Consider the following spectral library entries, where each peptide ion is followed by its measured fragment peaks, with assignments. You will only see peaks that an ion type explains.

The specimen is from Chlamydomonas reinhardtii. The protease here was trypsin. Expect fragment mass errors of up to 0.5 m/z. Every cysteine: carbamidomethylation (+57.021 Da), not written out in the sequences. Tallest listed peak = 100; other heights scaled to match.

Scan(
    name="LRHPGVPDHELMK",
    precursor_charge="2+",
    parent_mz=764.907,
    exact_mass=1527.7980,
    peaks=[(657.4, 98, "y5"), (660.5, 82, "b6"), (755.8, 97, "parent-H2O++"), (869.5, 44, "y7"), (872.5, 100, "b8")]
)
Reliability: 0.95

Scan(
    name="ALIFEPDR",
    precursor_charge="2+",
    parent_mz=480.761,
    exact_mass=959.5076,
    peaks=[(175.2, 2, "y1"), (185.2, 27, "b2"), (298.2, 30, "b3"), (387.2, 25, "y3"), (388.8, 99, "y6++"), (417.3, 4, "a4"), (445.2, 14, "b4 or y7++"), (516.3, 29, "y4"), (517.3, 7, "y4 13C"), (574.3, 17, "b5"), (663.3, 100, "y5"), (664.3, 36, "y5 13C"), (776.4, 48, "y6"), (777.4, 22, "y6 13C")]
)
Reliability: 0.99